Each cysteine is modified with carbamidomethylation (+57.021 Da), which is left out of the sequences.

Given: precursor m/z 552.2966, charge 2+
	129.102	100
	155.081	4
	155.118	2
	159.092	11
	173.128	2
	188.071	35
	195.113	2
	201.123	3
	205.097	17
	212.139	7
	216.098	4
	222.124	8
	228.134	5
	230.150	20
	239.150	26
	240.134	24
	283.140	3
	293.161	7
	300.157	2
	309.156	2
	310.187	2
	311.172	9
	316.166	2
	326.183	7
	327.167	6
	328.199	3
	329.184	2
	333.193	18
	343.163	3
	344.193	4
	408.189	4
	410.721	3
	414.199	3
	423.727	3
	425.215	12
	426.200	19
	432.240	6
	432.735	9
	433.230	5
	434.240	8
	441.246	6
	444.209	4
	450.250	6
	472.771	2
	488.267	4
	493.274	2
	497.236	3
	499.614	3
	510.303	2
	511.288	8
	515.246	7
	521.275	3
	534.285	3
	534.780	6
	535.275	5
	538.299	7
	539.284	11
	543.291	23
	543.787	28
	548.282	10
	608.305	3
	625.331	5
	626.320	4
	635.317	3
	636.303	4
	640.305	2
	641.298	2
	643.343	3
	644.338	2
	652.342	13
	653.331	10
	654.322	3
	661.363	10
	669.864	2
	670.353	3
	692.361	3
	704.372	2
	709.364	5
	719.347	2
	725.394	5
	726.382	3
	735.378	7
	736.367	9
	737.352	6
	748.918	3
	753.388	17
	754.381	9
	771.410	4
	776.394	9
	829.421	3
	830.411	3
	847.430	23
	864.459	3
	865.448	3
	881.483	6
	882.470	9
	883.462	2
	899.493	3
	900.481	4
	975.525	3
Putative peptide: QKADINTKW
Estimated confidence: almost certain
Chemical formula: C49H78N14O15
Precursor mass error: +1.4 ppm
Taxon: Homo sapiens
Stretches of unproven order: none
Annotation: immonium W at 159.092; y_1 at 205.097; internal TK-H2O at 212.139; internal NT at 216.098; internal IN at 228.134; internal TK at 230.150; b_2-H2O at 239.150; b_2-NH3 at 240.134; internal ADI at 300.157; b_3-H2O at 310.187; b_3-NH3 at 311.172; y_2-NH3 at 316.166; internal NTK-H2O at 326.183; b_6-NH3++ at 327.167; b_3 at 328.199; internal INT at 329.184; y_2 at 333.193; internal DIN at 343.163; internal NTK at 344.193; internal ADIN at 414.199; b_4-H2O at 425.215; b_4-NH3 at 426.200; y_3 at 434.240; b_8-H2O++ at 441.246; internal DINT at 444.209; b_8++ at 450.250; y_8++ at 488.267; b_5-H2O at 538.299; b_5-NH3 at 539.284; precursor-H2O++ at 543.291; precursor-NH3++ at 543.787; y_4 at 548.282; y_5-NH3 at 644.338; b_6-H2O at 652.342; b_6-NH3 at 653.331; y_5 at 661.363; b_6 at 670.353; b_7-H2O at 753.388; y_6 at 776.394; y_7-H2O at 829.421; y_7-NH3 at 830.411; y_7 at 847.430; b_8-H2O at 881.483; b_8-NH3 at 882.470; b_8 at 899.493; y_8 at 975.525

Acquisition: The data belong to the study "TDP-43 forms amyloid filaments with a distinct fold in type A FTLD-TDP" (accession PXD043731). Taxon: Homo sapiens. enzyme=chymotrypsin. Acquisition details: instrument Orbitrap Eclipse, fragmentation HCD.